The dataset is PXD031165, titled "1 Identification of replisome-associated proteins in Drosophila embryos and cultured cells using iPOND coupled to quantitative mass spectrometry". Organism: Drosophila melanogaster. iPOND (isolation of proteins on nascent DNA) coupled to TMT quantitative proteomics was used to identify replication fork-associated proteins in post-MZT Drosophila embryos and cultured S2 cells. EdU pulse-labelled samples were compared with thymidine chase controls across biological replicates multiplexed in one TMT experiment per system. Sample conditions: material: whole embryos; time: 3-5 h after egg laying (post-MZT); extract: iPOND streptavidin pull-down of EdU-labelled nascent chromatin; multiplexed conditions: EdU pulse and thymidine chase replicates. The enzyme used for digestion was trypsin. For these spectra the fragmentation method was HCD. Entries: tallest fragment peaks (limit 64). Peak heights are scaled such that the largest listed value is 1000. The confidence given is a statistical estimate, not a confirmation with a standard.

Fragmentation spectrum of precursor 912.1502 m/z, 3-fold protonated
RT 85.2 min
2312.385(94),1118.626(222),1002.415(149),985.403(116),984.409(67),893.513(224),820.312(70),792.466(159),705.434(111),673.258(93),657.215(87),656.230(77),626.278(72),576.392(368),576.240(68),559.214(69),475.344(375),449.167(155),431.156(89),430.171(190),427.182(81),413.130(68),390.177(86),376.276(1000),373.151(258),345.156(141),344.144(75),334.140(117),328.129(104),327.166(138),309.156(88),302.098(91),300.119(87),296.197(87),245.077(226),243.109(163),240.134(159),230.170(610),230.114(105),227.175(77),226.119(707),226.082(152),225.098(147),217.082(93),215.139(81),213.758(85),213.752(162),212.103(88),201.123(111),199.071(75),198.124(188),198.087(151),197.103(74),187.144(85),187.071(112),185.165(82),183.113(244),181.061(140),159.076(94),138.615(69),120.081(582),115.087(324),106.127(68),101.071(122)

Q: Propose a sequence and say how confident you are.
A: {"QNFGEDEVTIIVTGLPQTSETVK[TMT6plex]": 0.99}

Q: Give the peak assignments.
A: y1 (376.276), y2 (475.344), y3 (576.392), y4 (705.434), y5 (792.466), y6 (893.513), y8 (1118.626), b2 (243.109), b3 (390.177), b5 (576.240), b7 (820.312), b2-H2O (225.098), b2-NH3 (226.082), b3-NH3 (373.151), b4-NH3 (430.171), b5-NH3 (559.214), b6-H2O (673.258), b9-H2O (1002.415), a1 (101.071), int TG (159.076), int VT-H2O (183.113), int GE (187.071), int TI-CO (187.144), int PQ-CO (198.124), int SE-H2O (199.071), int VT (201.123), int QT-H2O (212.103), int TI (215.139), int SE (217.082), int PQ (226.119), int II (227.175), int QT (230.114), int ED (245.077), int GED (302.098), int PQT-H2O (309.156), int PQT (327.166), int FGE (334.140), int DEV (344.144), int FGED (449.167), Imm-F (120.081), cleaved tag (230.170)

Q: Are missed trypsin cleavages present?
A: No missed cleavages.

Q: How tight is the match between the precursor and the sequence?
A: That is an error of +0.4 ppm, since the calculated m/z is 912.1498.

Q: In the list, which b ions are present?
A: b2, b3, b5 and b7.